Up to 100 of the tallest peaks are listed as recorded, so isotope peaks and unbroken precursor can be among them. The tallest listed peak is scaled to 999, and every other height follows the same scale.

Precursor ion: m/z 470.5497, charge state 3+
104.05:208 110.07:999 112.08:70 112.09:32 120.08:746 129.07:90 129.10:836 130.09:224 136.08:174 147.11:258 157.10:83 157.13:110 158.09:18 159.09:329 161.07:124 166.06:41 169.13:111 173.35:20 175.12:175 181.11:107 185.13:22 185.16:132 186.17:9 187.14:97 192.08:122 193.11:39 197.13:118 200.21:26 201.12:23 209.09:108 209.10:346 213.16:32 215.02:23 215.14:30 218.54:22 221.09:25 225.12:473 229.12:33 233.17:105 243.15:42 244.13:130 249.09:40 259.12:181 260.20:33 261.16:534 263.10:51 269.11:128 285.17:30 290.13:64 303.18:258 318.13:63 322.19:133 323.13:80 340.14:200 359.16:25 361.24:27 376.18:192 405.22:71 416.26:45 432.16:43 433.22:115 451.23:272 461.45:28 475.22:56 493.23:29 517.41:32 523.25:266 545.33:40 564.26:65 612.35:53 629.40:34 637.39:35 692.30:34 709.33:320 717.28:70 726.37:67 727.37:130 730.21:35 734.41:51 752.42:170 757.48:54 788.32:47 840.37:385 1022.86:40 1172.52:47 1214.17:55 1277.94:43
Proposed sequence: M[Oxidation]TIAHMWFDNK - 0.99
Mods: oxidation on M1 | Elemental formula: C63H92N16O17S2 | Error: +0.3 ppm | Share of listed intensity explained: 61% | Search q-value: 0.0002
Peak annotations: Imm-H = 110.07, y1-H2O = 129.10, Imm-F = 120.08, y2 = 261.16, y6 = 840.37, internal AH = 209.10, Imm-W = 159.09, y5 = 709.33, y4 = 523.25, y1 = 147.11, y1-NH3 = 130.09, Imm-M = 104.05, internal AHM = 340.14, y3 = 376.18, internal IAH = 322.19, y2-NH3 = 244.13, internal HM = 269.11, internal TI-H2O = 197.13, internal IA-CO = 157.13, internal AH-CO = 181.11, internal TI-CO = 187.14, internal MW-CO = 290.13, internal MW = 318.13, internal FD = 263.10, y2-H2O = 243.15, b2 = 249.09, y5-NH3 = 692.30, internal TI = 215.14, y3-NH3 = 359.16, a2 = 221.09, internal IA = 185.13

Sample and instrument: Organism of origin: Schistosoma mansoni. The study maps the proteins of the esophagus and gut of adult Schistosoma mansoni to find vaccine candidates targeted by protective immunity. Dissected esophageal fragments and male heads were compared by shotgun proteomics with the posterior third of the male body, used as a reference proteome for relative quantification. Recorded for this sample: material: esophageal fragment; time: adult, 45 days after mouse infection. Digested with trypsin.